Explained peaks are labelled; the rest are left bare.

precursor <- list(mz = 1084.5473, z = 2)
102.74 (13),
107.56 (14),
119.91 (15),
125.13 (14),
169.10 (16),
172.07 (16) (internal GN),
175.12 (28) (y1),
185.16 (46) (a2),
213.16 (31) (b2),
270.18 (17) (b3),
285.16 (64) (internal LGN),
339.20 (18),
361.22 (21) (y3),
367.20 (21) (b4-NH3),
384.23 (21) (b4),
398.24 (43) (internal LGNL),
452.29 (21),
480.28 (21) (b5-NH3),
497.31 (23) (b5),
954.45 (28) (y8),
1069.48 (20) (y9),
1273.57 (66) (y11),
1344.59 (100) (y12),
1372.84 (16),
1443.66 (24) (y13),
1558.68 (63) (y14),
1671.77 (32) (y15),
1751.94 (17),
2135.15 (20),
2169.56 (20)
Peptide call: VLGNLLDVAGFDYETAESVR 0.99
Share of listed intensity explained: 79%; Backbone bonds with an ion: 12 of 19; Source protein: NADH-quinone oxidoreductase (nuoG, Q0KCS4); Precursor neutral mass: 2167.080 Da; Stretches of unproven order: V1-L2, G10-F11, Y13-E17, S18-V19

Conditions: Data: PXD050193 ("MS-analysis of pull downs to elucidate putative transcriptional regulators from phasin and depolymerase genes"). The sample is from Cupriavidus necator H16. Sample details: strain: Re2058/pCB113 (derived from H16); material: promoter pull-down eluate from crude protein extract; medium: mineral salts medium with canola oil and urea; treatment: promoter DNA pull-down. Enzyme used for proteolysis: trypsin. Instrument of acquisition: Q Exactive HF. Where isotope peaks gave a fragment's charge, it was converted to its singly charged m/z.